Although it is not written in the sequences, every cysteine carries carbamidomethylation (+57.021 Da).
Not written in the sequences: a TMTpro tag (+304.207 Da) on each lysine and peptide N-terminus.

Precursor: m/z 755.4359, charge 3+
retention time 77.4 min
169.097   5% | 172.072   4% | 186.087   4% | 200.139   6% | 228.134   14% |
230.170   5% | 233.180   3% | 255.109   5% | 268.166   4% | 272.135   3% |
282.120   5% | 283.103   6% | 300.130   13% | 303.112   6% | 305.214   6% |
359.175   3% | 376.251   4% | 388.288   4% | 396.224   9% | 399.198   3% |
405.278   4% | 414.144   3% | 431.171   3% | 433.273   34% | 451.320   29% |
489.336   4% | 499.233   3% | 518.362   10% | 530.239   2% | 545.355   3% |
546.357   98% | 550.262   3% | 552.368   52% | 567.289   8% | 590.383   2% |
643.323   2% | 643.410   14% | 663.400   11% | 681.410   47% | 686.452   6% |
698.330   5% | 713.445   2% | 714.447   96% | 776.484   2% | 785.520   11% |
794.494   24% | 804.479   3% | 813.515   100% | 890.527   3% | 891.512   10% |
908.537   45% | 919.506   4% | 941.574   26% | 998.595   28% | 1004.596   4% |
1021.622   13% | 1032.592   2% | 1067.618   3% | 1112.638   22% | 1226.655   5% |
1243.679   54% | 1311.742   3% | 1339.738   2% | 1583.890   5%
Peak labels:
mz,ion
451.320,y1 +K
552.368,y2 +T
681.410,y3 +E
794.494,y4 +L
908.537,y5 +N
1021.622,y6 +I
433.273,b1 +Q
546.357,b2 +I
643.410,b3 +P
714.447,b4 +A
813.515,b5 +V
941.574,b6 +Q
998.595,b7 +G
1112.638,b8 +N
1243.679,b9 +M
1583.890,b12 +INL
663.400,y3-H2O
776.484,y4-H2O
890.527,y5-H2O
891.512,y5-NH3
1004.596,y6-NH3
1226.655,b9-NH3
1339.738,b10-NH3
405.278,a1
518.362,a2
686.452,a4
785.520,a5
169.097,int(PA)
172.072,int(GN)
186.087,int(QG)
200.139,int(VQ-CO)
228.134,int(VQ)
268.166,int(PAV)
300.130,int(QGN)
303.112,int(GNM)
359.175,int(NMI)
396.224,int(PAVQ)
399.198,int(VQGN)
431.171,int(QGNM)
567.289,int(PAVQGN)
305.214,whole tag
Proposed peptide: QIPAVQGNMINLETK
How sure: 99%
Chemical formula: C87[13C]14H172N22[15N]4O29S
Error: +0.1 ppm
Source protein: Solute carrier family 15 member 2 (Slc15a2, Q63424)
Position in protein: 711-725

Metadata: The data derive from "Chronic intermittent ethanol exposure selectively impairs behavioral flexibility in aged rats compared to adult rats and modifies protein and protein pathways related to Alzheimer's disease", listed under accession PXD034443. Species of origin: Rattus norvegicus. The sample: material: hippocampus; time: aged (70 weeks old at start); tmt mix: ethanol gavage and water gavage rats; fraction: 8. Enzyme used for proteolysis: trypsin. The spectra were recorded on Q Exactive HF.